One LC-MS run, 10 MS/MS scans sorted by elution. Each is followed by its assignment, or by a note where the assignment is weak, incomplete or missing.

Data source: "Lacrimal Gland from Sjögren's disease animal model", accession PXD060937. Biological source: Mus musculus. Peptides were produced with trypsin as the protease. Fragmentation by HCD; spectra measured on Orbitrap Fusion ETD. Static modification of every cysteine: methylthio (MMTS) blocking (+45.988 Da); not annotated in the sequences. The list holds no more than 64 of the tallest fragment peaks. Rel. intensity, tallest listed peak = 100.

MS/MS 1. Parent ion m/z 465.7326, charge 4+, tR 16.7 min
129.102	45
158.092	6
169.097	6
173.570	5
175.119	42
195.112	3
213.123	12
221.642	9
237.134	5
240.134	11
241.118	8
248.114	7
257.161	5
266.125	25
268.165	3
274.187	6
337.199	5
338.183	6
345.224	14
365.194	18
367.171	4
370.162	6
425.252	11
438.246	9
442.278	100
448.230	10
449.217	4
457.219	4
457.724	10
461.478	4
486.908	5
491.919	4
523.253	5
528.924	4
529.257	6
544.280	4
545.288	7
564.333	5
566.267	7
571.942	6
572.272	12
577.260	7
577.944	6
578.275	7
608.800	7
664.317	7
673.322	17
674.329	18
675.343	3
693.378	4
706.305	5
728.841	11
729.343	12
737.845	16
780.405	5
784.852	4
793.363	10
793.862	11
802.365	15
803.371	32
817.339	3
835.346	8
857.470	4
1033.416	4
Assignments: none
Putative IDs: no peptide assigned

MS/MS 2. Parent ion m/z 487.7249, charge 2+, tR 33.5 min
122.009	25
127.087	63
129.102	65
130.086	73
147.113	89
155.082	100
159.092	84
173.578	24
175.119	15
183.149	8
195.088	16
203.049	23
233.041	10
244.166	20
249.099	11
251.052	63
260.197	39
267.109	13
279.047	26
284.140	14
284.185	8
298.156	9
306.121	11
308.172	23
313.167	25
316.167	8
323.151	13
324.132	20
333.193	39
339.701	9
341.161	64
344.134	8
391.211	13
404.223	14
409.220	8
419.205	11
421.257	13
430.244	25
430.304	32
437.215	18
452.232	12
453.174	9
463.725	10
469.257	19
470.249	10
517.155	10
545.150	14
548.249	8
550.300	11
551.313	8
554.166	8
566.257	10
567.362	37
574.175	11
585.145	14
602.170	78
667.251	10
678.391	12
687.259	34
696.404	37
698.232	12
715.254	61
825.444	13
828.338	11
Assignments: none
Putative IDs: no peptide assigned

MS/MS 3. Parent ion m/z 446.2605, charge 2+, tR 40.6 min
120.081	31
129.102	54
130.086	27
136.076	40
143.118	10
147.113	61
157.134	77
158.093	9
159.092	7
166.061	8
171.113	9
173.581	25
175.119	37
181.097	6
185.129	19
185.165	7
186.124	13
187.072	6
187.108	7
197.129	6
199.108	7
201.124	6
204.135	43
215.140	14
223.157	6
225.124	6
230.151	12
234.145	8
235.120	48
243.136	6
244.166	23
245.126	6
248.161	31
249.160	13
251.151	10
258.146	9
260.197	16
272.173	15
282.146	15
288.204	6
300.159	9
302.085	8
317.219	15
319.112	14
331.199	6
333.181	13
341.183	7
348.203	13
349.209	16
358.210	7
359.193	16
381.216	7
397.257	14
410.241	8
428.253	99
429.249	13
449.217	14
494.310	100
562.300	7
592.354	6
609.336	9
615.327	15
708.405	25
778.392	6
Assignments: none
Putative IDs: no confident match

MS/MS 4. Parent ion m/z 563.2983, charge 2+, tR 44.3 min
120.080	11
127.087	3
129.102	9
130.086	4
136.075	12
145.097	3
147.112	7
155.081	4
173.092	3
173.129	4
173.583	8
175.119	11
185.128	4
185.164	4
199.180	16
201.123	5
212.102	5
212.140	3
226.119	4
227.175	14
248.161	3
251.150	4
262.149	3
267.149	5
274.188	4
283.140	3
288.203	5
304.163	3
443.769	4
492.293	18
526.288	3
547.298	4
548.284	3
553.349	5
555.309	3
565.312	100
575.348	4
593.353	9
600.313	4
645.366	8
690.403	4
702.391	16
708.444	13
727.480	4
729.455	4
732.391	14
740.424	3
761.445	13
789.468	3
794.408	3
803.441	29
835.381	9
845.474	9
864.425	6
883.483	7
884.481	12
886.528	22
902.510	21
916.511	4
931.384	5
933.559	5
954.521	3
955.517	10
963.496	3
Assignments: none
Putative IDs: unidentified

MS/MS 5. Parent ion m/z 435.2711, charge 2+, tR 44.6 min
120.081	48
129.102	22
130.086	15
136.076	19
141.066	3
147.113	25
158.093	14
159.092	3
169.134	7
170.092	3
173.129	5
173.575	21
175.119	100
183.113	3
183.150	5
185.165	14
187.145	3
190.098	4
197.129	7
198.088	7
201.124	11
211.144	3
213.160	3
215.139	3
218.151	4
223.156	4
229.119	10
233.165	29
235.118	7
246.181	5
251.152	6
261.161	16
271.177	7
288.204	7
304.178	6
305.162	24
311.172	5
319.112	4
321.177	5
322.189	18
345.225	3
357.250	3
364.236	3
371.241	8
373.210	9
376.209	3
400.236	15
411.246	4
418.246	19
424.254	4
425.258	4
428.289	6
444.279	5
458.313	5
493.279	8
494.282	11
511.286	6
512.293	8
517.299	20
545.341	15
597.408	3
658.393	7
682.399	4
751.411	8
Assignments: none
Putative IDs: unknown

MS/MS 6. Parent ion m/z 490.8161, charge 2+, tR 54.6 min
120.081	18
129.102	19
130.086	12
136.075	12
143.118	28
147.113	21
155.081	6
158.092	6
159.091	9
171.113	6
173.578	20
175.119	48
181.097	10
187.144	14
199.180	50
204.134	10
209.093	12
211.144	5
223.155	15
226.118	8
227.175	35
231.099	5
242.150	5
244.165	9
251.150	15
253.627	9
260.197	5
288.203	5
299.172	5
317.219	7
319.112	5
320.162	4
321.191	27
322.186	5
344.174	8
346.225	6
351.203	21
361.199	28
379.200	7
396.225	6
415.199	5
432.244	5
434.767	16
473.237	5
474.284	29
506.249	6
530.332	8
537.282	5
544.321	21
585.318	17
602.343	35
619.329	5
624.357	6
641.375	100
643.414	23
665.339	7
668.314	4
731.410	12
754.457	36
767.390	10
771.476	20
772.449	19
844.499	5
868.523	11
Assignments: 175.12 [y(1)], 544.32 [y(5)], 641.38 [y(6)], 321.19 [y(6) 2+], 754.46 [y(7)], 227.18 [b(2)], 158.09 [y(1)-NH3], 199.18 [a(2)], 299.17 [internal-GLQ], 396.23 [internal-PGLQ]
Putative IDs:
1) LILPGLQAR: fair

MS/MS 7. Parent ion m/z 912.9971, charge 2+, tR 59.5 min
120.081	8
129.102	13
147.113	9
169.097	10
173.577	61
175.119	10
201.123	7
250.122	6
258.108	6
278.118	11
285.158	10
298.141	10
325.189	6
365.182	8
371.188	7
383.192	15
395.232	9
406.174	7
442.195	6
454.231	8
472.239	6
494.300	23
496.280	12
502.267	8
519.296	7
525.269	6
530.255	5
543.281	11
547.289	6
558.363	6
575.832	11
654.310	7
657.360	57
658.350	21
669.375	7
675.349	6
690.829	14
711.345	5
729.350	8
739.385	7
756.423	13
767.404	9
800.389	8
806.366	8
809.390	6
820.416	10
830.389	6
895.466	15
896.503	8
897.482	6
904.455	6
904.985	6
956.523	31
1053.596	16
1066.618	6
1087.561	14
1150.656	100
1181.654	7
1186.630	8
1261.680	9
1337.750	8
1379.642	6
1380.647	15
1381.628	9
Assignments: none
Putative IDs: unidentified

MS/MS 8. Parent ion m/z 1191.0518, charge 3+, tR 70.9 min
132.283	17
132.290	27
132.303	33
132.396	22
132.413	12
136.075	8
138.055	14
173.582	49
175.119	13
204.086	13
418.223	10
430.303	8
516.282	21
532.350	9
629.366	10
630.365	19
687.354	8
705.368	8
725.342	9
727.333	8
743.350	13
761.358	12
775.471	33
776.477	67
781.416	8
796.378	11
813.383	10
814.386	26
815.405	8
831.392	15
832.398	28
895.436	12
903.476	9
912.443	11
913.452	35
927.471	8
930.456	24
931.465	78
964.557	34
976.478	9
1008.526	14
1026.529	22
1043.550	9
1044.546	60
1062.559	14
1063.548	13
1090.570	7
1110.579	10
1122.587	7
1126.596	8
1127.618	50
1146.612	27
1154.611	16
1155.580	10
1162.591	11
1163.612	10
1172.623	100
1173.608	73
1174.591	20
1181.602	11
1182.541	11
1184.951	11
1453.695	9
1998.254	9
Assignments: none
Putative IDs: none found

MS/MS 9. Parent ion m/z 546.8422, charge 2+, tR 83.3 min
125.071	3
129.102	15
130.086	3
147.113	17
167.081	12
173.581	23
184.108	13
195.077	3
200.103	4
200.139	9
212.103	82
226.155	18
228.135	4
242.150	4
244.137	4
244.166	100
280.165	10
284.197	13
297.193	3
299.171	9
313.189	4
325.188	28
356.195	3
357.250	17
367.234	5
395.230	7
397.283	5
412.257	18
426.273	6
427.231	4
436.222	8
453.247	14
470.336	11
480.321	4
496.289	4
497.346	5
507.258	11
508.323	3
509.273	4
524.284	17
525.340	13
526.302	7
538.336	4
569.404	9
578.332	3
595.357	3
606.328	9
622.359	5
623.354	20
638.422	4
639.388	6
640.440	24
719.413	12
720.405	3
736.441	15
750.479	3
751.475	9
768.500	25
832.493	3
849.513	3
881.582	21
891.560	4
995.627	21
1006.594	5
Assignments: none
Putative IDs: no confident match

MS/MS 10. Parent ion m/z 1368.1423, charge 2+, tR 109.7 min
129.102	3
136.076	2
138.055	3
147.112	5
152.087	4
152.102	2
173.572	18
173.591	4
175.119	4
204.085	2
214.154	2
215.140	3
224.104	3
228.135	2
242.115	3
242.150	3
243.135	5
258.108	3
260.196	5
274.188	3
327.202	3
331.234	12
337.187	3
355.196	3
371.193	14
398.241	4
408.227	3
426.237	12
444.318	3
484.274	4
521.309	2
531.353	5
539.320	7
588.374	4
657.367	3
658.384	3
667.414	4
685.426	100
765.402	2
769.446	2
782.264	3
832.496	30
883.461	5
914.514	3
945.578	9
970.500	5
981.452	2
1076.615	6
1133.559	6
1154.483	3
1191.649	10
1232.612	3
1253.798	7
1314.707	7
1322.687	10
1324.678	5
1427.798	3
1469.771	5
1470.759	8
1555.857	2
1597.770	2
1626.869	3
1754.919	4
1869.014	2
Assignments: none
Putative IDs: no peptide assigned